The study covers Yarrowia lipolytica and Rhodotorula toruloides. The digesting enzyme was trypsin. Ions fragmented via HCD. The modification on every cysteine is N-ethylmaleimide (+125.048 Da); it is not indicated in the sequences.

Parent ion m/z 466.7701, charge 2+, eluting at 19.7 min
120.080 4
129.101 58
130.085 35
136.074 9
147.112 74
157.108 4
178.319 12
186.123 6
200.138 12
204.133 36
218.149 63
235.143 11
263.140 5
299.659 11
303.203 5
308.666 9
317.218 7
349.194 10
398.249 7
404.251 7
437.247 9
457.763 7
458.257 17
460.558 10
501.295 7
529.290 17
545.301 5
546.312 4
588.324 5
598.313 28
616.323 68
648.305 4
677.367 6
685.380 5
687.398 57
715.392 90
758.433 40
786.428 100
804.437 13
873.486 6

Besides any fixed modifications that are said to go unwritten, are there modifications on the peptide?
None.

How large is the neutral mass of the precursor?
Applying (m/z − 1.00728) × 2 yields 931.526 Da.

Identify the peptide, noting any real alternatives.
RVAAMSVAK
Posterior probability: 99%

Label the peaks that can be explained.
y1-18 129.101, y1-17 130.085, y1 147.112, y2-18 200.138, y2 218.149, b6-18^2 299.659, b6^2 308.666, y3 317.218, b7-18^2 349.194, b4 398.249, y4 404.251, prec-18^2 457.763, prec-17^2 458.257, a5 501.295, b5 529.290, y6-18 588.324, b6-18 598.313, b6 616.323, y7 677.367, a7 687.398, b7 715.392, y8-18 758.433, b8 786.428

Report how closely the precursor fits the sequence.
The calculated m/z equals 466.7709; accordingly, the error equals -1.8 ppm.

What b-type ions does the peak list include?
b4, b5, b6, b7 and b8.